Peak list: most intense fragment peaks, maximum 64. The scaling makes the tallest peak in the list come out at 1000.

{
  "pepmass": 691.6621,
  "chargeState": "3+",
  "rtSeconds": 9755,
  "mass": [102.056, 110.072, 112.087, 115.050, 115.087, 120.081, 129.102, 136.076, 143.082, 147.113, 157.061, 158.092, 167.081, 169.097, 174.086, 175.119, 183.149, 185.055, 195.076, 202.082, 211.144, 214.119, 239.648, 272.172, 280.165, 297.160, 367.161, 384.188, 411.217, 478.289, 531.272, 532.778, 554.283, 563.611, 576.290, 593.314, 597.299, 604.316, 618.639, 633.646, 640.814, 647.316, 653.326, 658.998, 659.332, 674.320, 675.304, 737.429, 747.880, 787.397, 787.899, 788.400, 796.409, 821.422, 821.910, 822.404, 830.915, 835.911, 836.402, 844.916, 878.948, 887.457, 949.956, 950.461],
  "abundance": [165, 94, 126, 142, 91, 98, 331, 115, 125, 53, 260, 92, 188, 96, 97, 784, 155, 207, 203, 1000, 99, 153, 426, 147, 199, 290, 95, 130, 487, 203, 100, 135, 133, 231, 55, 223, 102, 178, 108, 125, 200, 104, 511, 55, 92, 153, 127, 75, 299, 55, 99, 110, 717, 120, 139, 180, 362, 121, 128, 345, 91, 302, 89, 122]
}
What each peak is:
y1 +R	175.12
y3 +FR	478.29
y3^2	239.65
y4 +D	593.31
y4^2	297.16
y6 +LD	821.42
y6^2	411.22
y8^2 +KD	532.78
y9^2 +E	597.30
y10^2 +S	640.81
y12^2 +LT	747.88
y13^2 +P	796.41
b2 +SN	202.08
y1-17	158.09
y4-17	576.29
y13-18^2	787.40
y13-17^2	787.90
y14-98^2	830.92
y15-98^2	887.46
b2-17	185.06
b4-98	384.19
b12-18^2	674.32
a2	174.09
parent-98^3	659.00
internal PL-28	183.15
internal PL	211.14
imm(E)	102.06
imm(R-17)	112.09
imm(F)	120.08
parent-98^3 M+1	659.33
y13-17^2 M+1	788.40
Assignment: SNIS[Phospho]PLTSEKDLDDFRR, probability 0.99
Modified residues: phosphorylation on S4 | Chemical formula: C84H138N25O34P | Monoisotopic mass: 2071.9576 Da | Precursor mass error: +3.3 ppm | Bonds covered: 10 of 16 | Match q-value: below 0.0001 | Protein's organism: Homo sapiens | Order taken from the database: S1-N2, I3-S4, L6-T7, K10-D11, L12-D13, F15-R16

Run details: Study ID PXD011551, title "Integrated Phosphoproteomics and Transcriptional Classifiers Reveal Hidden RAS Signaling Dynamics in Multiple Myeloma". Organism(s): Homo sapiens. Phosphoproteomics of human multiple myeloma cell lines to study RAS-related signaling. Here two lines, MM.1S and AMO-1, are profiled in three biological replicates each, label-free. Conditions of this sample: health: multiple myeloma; strain: AMO-1; extract: phosphopeptide enrichment (Fe3+-IMAC). Cleavage enzyme: trypsin. Acquired on Q Exactive Plus with HCD.